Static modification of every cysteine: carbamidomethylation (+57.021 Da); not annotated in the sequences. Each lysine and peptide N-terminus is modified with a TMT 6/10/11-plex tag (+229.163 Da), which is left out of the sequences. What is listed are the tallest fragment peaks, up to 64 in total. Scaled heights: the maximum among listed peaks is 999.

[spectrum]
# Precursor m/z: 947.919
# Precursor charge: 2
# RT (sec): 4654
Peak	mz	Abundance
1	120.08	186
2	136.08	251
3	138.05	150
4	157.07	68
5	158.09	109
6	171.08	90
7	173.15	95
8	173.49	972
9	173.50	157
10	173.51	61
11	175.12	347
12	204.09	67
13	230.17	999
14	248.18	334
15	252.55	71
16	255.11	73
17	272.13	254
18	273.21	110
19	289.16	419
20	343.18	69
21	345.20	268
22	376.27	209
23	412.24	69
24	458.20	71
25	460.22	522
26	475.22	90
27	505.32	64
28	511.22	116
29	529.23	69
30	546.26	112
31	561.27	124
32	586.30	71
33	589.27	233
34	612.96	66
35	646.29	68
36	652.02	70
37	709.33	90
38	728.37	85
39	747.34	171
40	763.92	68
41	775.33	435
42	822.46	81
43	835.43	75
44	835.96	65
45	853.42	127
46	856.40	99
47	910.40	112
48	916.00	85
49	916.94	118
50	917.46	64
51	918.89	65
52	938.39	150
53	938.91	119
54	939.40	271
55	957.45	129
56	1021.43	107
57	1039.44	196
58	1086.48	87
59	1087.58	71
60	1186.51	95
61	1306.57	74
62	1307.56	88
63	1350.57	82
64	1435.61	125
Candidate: DDEGEYTFYAGENR (prob. 0.99)
PTMs: only the fixed ones
Share of listed intensity explained: 60%
Bond coverage: 12 of 13
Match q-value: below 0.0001
Precursor neutral mass: 1893.823 Da
Order not fixed by the main ion series: G11-E12
Fragment ions:
175.12	y1
289.16	y2
475.22	y4
546.26	y5
709.33	y6
856.40	y7
957.45	y8
1306.57	y11
1435.61	y12
345.20	b1
460.22	b2
589.27	b3
646.29	b4
775.33	b5
938.39	b6
1039.44	b7
1186.51	b8
158.09	y1-NH3
272.13	y2-NH3
458.20	y4-NH3
529.23	y5-NH3
1021.43	b7-H2O
561.27	a3
747.34	a5
910.40	a6
938.91	prec-H2O 2+
939.40	prec-NH3 2+
120.08	imm. F
136.08	imm. Y
230.17	cleaved tag

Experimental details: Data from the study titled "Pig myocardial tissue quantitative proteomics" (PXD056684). The sample under study is from Sus scrofa domesticus. Experimental condition: strain: Large White; material: myocardial tissue. Protease: trypsin. How were the spectra acquired? On Orbitrap Fusion, using HCD.